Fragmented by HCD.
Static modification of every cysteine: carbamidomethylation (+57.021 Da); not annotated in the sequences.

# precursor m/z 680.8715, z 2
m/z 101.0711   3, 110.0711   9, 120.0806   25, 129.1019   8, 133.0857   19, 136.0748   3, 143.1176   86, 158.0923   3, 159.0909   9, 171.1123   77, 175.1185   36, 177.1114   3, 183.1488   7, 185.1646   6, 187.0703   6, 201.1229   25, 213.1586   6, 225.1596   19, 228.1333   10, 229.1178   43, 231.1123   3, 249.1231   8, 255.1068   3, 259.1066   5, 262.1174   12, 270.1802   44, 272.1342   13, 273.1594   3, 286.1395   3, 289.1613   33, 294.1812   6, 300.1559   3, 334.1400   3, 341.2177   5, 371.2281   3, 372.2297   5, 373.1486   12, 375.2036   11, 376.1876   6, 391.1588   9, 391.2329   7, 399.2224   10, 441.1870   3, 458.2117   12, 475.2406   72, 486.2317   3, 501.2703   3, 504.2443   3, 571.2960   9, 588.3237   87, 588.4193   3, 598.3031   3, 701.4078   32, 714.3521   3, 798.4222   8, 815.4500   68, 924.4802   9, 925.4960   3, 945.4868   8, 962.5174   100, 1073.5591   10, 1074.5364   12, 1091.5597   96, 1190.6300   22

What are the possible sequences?
GLVEFNILWNR, 0.99

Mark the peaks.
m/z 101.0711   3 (n/a), 110.0711   9 (n/a), 120.0806   25 (F immonium), 129.1019   8 (n/a), 133.0857   19 (n/a), 136.0748   3 (n/a), 143.1176   86 (a2), 158.0923   3 (y1-NH3), 159.0909   9 (W immonium), 171.1123   77 (b2), 175.1185   36 (y1), 177.1114   3 (n/a), 183.1488   7 (n/a), 185.1646   6 (int. LV-CO), 187.0703   6 (n/a), 201.1229   25 (int. VE-CO), 213.1586   6 (int. LV), 225.1596   19 (n/a), 228.1333   10 (int. NI), 229.1178   43 (int. VE), 231.1123   3 (n/a), 249.1231   8 (n/a), 255.1068   3 (n/a), 259.1066   5 (n/a), 262.1174   12 (int. FN), 270.1802   44 (b3), 272.1342   13 (y2-NH3), 273.1594   3 (n/a), 286.1395   3 (n/a), 289.1613   33 (y2), 294.1812   6 (n/a), 300.1559   3 (n/a), 334.1400   3 (n/a), 341.2177   5 (int. NIL), 371.2281   3 (a4), 372.2297   5 (n/a), 373.1486   12 (int. EFN-H2O), 375.2036   11 (int. FNI), 376.1876   6 (int. VEF), 391.1588   9 (int. EFN), 391.2329   7 (n/a), 399.2224   10 (b4), 441.1870   3 (n/a), 458.2117   12 (y3-NH3), 475.2406   72 (y3), 486.2317   3 (n/a), 501.2703   3 (n/a), 504.2443   3 (int. EFNI), 571.2960   9 (y4-NH3), 588.3237   87 (y4), 588.4193   3 (n/a), 598.3031   3 (n/a), 701.4078   32 (y5), 714.3521   3 (n/a), 798.4222   8 (y6-NH3), 815.4500   68 (y6), 924.4802   9 (n/a), 925.4960   3 (n/a), 945.4868   8 (y7-NH3), 962.5174   100 (y7), 1073.5591   10 (y8-H2O), 1074.5364   12 (y8-NH3), 1091.5597   96 (y8), 1190.6300   22 (y9)

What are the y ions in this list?
y1, y2, y3, y4, y5, y6, y7, y8 and y9.